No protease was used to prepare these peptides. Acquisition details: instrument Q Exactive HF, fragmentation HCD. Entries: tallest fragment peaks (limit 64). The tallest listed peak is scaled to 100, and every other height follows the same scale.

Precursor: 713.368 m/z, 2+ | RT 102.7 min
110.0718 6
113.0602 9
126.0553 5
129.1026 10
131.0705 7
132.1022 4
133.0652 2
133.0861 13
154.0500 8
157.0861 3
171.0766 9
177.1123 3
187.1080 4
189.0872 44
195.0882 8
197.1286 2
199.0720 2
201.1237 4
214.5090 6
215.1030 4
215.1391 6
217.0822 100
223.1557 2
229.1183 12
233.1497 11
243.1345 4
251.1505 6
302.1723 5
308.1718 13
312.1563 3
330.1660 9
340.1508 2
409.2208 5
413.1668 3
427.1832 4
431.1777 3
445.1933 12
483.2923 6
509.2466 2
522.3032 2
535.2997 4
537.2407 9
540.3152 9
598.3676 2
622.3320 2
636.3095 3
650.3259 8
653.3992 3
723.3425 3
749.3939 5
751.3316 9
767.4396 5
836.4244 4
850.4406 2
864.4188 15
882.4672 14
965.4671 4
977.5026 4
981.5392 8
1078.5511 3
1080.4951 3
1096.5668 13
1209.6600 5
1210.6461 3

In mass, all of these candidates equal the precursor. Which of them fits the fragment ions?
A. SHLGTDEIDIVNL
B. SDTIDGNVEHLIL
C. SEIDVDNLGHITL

C fits best. The counts of b and y ions that match are 1 for A, 1 for B and 14 for C.

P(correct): 99%
Interpreted peaks:
- H immonium, 110.07
- y1, 132.10
- int. DV-CO, 187.11
- a2, 189.09
- int. GH, 195.09
- b2-H2O, 199.07
- int. ID-CO, 201.12
- int. DV, 215.10
- y2-H2O, 215.14
- b2, 217.08
- int. HI-CO, 223.16
- int. ID, 229.12
- y2, 233.15
- int. EI, 243.13
- int. HI, 251.15
- a3, 302.17
- int. LGH, 308.17
- b3-H2O, 312.16
- b3, 330.17
- int. GHIT, 409.22
- b4-H2O, 427.18
- b4, 445.19
- y4, 483.29
- y5-H2O, 522.30
- y5, 540.32
- y6, 653.40
- y7, 767.44
- y8, 882.47
- y9, 981.54
- y10-H2O, 1078.55
- b10, 1080.50
- y10, 1096.57
- y11, 1209.66